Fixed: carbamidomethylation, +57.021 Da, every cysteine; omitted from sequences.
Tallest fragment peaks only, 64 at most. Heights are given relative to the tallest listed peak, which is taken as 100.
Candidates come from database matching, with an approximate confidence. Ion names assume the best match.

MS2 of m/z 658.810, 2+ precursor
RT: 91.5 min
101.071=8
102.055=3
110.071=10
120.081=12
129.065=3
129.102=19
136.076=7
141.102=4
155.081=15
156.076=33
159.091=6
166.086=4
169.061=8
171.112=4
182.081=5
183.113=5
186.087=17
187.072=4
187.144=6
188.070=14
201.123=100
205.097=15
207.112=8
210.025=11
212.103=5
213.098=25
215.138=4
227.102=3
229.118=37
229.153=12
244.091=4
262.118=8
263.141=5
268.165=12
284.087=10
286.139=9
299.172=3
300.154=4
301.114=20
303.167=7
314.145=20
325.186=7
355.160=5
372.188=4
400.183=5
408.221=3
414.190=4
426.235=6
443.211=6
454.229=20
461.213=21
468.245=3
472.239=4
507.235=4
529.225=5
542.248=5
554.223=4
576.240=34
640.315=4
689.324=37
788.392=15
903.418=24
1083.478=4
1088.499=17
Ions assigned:
y1 +H 156.08
y2 +G 213.10
y3 +T 314.15
y4 +F 461.21
y5 +D 576.24
y6 +I 689.32
y7 +V 788.39
y8 +D 903.42
y10 +GQ 1088.50
b2 +DL 229.12
b3 +G 286.14
b5 +QD 529.23
y9-H2O²⁺ 507.24
a2 201.12
int LG 171.11
int GQ 186.09
int QD 244.09
int LGQ 299.17
int GQD 301.11
int GQDV 400.18
int DVID 443.21
Imm-Q 101.07
Imm-H 110.07
Imm-F 120.08
Suggested sequence: DLGQDVIDFTGH (0.99)
Monoisotopic mass: 1315.6044 Da
Intensity explained: 63%
Bond coverage: 10 of 11
Cleavage: one end was not made by the enzyme

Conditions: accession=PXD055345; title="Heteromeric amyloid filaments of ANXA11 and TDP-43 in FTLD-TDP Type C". Source organism: Homo sapiens. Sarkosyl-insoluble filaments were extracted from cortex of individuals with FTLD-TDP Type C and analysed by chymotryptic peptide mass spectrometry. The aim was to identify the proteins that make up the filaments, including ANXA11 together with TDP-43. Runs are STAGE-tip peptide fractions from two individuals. Conditions of this sample: material: prefrontal cortex, sarkosyl-insoluble filament extract; clinical group: FTLD-TDP type C; extract: sarkosyl-insoluble, chymotrypsin digest; fraction: 2. The protease here was chymotrypsin. How were the spectra acquired? On Q Exactive Plus, using HCD.